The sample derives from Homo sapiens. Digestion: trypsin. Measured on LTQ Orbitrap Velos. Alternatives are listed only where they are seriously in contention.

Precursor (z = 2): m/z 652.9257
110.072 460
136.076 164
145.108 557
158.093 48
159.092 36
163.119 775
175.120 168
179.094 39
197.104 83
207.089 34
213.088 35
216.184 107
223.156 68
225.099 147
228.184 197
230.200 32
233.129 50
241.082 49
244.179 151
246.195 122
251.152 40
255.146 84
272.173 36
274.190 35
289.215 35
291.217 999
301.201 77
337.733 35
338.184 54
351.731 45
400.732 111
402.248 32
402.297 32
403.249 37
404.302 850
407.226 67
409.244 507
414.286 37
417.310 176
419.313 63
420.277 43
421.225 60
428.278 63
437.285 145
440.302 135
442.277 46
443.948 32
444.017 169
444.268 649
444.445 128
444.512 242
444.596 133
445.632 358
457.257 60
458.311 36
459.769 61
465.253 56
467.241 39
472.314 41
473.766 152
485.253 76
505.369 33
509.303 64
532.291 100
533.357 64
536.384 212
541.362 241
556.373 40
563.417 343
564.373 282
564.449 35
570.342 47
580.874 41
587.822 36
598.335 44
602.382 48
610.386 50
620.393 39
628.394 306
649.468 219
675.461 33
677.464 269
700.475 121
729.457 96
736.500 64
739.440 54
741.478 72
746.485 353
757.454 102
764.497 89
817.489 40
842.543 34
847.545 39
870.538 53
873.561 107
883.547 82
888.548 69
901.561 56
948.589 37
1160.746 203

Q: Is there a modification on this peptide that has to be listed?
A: Yes (an iTRAQ 4-plex tag on the N-terminus, an iTRAQ 4-plex tag on K1 and an iTRAQ 4-plex tag on K7).

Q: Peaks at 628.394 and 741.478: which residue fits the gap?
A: For a gap of 113.084, the match is leucine or isoleucine (L/I), with residue mass 113.084.

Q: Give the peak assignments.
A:
291.22: y1
404.30: y2
541.36: y3
628.39: y4
741.48: y5
888.55: y6
417.31: b1
564.37: b2
677.46: b3
764.50: b4
901.56: b5
274.19: y1-NH3
610.39: y4-H2O
870.54: y6-H2O
746.49: b4-H2O
883.55: b5-H2O
442.28: b5-H2O^2+
536.38: a2
649.47: a3
736.50: a4
873.56: a5
338.18: internal ISH
485.25: internal FISH
110.07: immonium H

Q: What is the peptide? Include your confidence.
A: [+144.1021]-K[+144.1021]FISHIK[+144.1021] (99%)